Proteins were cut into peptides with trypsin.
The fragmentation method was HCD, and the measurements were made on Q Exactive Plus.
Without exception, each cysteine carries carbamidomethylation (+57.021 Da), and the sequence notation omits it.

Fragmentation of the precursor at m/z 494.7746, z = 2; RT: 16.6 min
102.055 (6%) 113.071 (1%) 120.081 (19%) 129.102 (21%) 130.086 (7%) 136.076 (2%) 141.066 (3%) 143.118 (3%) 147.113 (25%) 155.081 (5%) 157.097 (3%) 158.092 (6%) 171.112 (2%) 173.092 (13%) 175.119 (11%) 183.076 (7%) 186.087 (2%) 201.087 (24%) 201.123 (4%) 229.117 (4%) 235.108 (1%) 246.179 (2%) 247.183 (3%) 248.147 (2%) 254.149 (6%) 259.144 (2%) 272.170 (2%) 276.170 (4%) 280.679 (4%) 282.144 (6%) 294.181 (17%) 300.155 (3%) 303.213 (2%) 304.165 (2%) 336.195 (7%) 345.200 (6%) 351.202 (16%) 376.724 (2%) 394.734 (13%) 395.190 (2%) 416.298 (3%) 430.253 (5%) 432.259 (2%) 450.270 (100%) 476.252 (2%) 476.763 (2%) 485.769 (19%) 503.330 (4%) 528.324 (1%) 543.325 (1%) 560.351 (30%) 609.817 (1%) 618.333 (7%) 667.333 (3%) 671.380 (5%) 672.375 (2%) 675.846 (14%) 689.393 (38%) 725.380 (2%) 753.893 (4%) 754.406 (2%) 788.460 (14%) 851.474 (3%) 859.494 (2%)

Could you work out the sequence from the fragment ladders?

With a charge of 2+, the precursor at m/z 494.7746 amounts to 987.535 Da as a neutral molecule.

Reading the y ions from the C-terminus, with water plus a proton (19.018) as the start:
y1 175.119: +156.101 = R
y2 303.213: +128.094 = K
y3 416.298: +113.085 = L/I
y4 503.330: +87.032 = S
y5 560.351: +57.021 = G
y6 689.393: +129.042 = E
y7 788.460: +99.067 = V
y8 859.494: +71.034 = A
Gap between the last y ion and the whole peptide (MH+): 129.05 = E

With a proton (1.007) as the starting point, the b ladder from the N-terminus reads:
b2 201.087: +200.080 = tentatively A + E, order unknown
b3 300.155: +99.068 = V

It matches EAVEGSLKR, which is 987.535 Da by calculation. The masses do not tell L from I, so that choice is not read from the ladders.

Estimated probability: 0.99
Explained peaks: 689.393 y6, 560.351 y5, 201.087 b2, 485.769 precursor-H2O²⁺, 788.460 y7, 173.092 a2, 394.734 y7²⁺, 175.119 y1, 336.195 y6-H2O²⁺, 183.076 b2-H2O, 345.200 y6²⁺, 102.055 a1, 282.144 b3-H2O, 158.092 y1-NH3, 430.253 y8²⁺, 671.380 y6-H2O, 229.117 internal-VE, 503.330 y4, 280.679 y5²⁺, 201.123 internal-SL, 300.155 b3, 143.118 internal-AV-CO, 416.298 y3, 303.213 y2, 171.112 internal-AV, 859.494 y8, 543.325 y5-NH3